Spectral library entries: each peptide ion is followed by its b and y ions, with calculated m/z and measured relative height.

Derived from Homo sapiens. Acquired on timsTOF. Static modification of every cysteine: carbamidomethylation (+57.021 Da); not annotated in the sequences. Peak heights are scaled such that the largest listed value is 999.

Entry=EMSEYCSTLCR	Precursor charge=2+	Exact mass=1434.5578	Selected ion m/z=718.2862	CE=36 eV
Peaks
261.090: 875 (b2)
549.281: 676 (y4)
636.313: 733 (y5)
640.228: 495 (b5)
796.344: 523 (y6)
959.407: 999 (y7)
1088.450: 676 (y8)
1175.482: 390 (y9)

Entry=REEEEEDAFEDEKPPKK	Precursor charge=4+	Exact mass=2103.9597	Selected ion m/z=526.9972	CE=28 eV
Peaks
372.261: 236 (y3)
415.194: 233 (b3)
421.243: 339 (y7^2)
469.313: 484 (y4)
485.764: 366 (y8^2)
544.236: 785 (b4)
559.298: 637 (y9^2)
594.817: 267 (y10^2)
597.408: 343 (y5)
652.330: 408 (y11^2)
673.279: 317 (b5)
716.851: 999 (y12^2)
781.373: 370 (y13^2)
802.321: 137 (b6)
841.478: 336 (y7)
917.348: 366 (b7)
970.520: 244 (y8)
1117.589: 263 (y9)

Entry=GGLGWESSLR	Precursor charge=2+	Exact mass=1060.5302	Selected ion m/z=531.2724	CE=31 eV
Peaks
375.235: 479 (y3)
462.267: 580 (y4)
591.310: 668 (y5)
600.278: 526 (b6)
777.389: 371 (y6)
834.410: 999 (y7)
947.495: 189 (y8)

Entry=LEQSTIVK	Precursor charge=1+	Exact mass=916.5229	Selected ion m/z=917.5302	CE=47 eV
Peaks
243.134: 620 (b2)
359.265: 779 (y3)
371.193: 500 (b3)
460.313: 538 (y4)
547.345: 416 (y5)
559.272: 416 (b5)
672.356: 583 (b6)
675.404: 318 (y6)
771.425: 999 (b7)
804.446: 643 (y7)

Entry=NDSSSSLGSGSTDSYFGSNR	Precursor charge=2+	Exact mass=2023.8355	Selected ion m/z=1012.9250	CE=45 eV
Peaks
317.109: 999 (b3)
580.284: 440 (y5)
691.289: 212 (b7)
743.347: 448 (y6)
835.343: 920 (b9)
945.406: 425 (y8)
1046.454: 307 (y9)
1080.444: 456 (b12)
1190.507: 346 (y11)

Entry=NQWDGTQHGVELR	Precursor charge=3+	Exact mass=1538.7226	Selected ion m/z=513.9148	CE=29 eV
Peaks
288.203: 406 (y2)
429.188: 303 (b3)
470.254: 605 (y8^2)
498.765: 412 (y9^2)
556.278: 623 (y10^2)
573.336: 623 (y5)
649.318: 999 (y11^2)
710.394: 944 (y6)
713.347: 127 (y12^2)

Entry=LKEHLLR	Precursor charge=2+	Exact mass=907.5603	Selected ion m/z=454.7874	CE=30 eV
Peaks
288.203: 290 (y2)
371.229: 172 (b3)
401.287: 290 (y3)
508.288: 57 (b4)
538.346: 402 (y4)
667.389: 999 (y5)
795.484: 356 (y6)

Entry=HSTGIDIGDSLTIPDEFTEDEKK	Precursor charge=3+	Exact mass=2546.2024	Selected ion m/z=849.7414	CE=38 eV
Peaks
225.098: 542 (b2)
275.208: 999 (y2)
492.225: 413 (b10^2)
496.251: 500 (b5)
599.291: 579 (b12^2)
611.278: 327 (b6)
619.283: 321 (y10^2)
648.320: 314 (y5)
675.825: 697 (y11^2)
724.362: 271 (b7)
726.349: 314 (y12^2)
749.368: 345 (y6)
781.384: 567 (b8)
896.411: 426 (b9)
896.436: 432 (y7)
950.452: 339 (b18^2)
968.973: 358 (y17^2)
983.443: 666 (b10)
1025.479: 136 (y8)
1096.527: 74 (b11)
1140.505: 364 (y9)
1162.063: 450 (y21^2)
1197.575: 166 (b12)
1237.558: 302 (y10)
1310.659: 216 (b13)

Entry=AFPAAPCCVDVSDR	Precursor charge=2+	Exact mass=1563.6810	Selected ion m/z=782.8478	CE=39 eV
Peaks
387.203: 167 (b4)
458.240: 569 (b5)
476.246: 397 (y4)
591.273: 344 (y5)
690.342: 201 (y6)
715.323: 483 (b7)
850.372: 86 (y7)
1010.403: 344 (y8)
1107.456: 999 (y9)
1178.493: 148 (y10)
1249.530: 282 (y11)
1346.583: 172 (y12)

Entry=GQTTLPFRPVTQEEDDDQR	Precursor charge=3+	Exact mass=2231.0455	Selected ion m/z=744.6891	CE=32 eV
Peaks
303.178: 502 (y2)
418.204: 218 (y3)
501.267: 257 (b5)
533.231: 273 (y4)
648.258: 257 (y5)
728.383: 393 (b13^2)
744.340: 262 (y12^2)
777.301: 240 (y6)
817.874: 420 (y13^2)
866.400: 999 (y14^2)
906.344: 104 (y7)
922.942: 284 (y15^2)
973.466: 393 (y16^2)
1023.990: 459 (y17^2)
1097.610: 71 (b10)

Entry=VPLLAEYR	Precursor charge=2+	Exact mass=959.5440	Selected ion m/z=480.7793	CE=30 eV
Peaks
310.213: 433 (b3)
338.182: 370 (y2)
538.262: 608 (y4)
651.346: 999 (y5)
764.430: 470 (y6)
861.483: 491 (y7)

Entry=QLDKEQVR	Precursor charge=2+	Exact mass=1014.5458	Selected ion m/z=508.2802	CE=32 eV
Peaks
402.246: 193 (y3)
531.289: 999 (y4)
614.314: 285 (b5)
659.383: 528 (y5)
742.373: 252 (b6)
774.410: 462 (y6)
887.495: 305 (y7)

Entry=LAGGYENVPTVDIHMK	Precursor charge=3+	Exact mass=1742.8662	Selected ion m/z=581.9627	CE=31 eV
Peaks
462.235: 421 (b5)
470.750: 481 (y8^2)
528.296: 676 (y4)
591.277: 225 (b6)
705.320: 458 (b7)
723.358: 300 (y12^2)
742.392: 83 (y6)
751.869: 518 (y13^2)
804.389: 443 (b8)
843.439: 579 (y7)
901.441: 338 (b9)
940.492: 999 (y8)
1153.603: 338 (y10)
1282.646: 383 (y11)